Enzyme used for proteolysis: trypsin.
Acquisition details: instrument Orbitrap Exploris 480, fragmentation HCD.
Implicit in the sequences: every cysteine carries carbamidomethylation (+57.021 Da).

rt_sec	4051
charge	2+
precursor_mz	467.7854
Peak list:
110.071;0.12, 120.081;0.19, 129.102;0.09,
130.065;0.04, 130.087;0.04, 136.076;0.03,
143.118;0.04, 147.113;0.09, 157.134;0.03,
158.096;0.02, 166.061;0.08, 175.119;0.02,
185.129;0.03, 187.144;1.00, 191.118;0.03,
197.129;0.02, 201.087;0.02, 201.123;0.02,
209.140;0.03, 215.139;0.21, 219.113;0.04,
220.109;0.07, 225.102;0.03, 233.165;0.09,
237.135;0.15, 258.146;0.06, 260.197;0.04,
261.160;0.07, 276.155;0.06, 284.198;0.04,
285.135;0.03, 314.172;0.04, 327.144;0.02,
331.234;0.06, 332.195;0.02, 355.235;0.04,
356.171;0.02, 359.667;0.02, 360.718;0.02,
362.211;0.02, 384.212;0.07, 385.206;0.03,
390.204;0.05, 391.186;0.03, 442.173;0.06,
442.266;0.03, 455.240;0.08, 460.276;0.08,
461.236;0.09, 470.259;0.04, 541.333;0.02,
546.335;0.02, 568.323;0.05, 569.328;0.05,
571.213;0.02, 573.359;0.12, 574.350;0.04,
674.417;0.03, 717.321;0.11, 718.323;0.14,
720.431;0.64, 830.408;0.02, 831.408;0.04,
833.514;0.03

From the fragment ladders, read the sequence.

The precursor at m/z 467.7854, charge 2+, has a neutral mass of 933.556 Da.

From the C-terminus, the y series, with water plus one proton (19.018) as its origin:
y1 147.113: +128.095 = K
y2 260.197: +113.084 = L/I
y3 331.234: +71.037 = A
y4 460.276: +129.042 = E
y5 573.359: +113.083 = L/I
y6 720.431: +147.072 = F
y7 833.514: +113.083 = L/I
Final y -> MH+: 101.05 = T

From a start of one proton (1.007), the b ions read from the N-terminal end:
b2 215.139: +214.132 = possibly L/I + T
b3 362.211: +147.072 = F

Result: TLFLEALK, 933.554 Da (calculated). The ladders do not distinguish L from I.

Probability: 99%
Ion assignments: 147.113 -> y1; 260.197 -> y2; 331.234 -> y3; 460.276 -> y4; 573.359 -> y5; 720.431 -> y6; 360.718 -> y6^2; 833.514 -> y7; 215.139 -> b2; 362.211 -> b3; 129.102 -> y1-18; 130.087 -> y1-17; 442.266 -> y4-18; 197.129 -> b2-18; 187.144 -> a2; 157.134 -> internal AL-28; 185.129 -> internal AL; 201.087 -> internal EA; 233.165 -> internal LF-28; 261.160 -> internal LF; 314.172 -> internal LEA; 390.204 -> internal FLE; 120.081 -> imm(F)